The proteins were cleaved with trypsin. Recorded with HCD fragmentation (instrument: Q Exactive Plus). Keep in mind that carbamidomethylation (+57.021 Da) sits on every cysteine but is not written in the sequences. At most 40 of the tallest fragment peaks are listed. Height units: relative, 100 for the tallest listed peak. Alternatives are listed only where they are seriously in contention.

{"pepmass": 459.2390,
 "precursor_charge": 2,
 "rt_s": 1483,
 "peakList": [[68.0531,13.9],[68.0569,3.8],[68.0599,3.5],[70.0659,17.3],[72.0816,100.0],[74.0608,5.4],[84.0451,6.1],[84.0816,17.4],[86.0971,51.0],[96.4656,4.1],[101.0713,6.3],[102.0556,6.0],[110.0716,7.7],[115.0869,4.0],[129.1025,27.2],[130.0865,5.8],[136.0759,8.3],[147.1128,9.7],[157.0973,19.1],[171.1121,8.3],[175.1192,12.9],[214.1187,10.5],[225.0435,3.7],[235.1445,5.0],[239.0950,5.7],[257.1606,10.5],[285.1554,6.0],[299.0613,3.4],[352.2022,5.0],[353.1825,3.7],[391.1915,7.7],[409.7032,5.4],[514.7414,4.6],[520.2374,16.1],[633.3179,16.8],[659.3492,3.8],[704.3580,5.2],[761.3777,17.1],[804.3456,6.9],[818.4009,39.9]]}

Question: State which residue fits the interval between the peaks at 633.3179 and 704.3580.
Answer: The match is alanine (A): gap 71.0401, residue mass 71.0371.

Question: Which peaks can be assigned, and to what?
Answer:
175.1192 y1
391.1915 y3
520.2374 y4
633.3179 y5
704.3580 y6
761.3777 y7
818.4009 y8
409.7032 y8++
157.0973 b2
214.1187 b3
285.1554 b4
129.1025 a2
257.1606 a4
72.0816 imm V
84.0451 imm E-H2O
86.0971 imm L/I
102.0556 imm E

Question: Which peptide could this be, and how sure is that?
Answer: VGGAIESER
Conf.: 99%

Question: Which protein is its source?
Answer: Uncharacterized protein (WBGene00274426, A0A2A6BNS3, Pristionchus pacificus), residues 241 to 249.

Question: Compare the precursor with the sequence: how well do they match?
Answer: Calculated m/z 459.2380 implies an error of +2.2 ppm.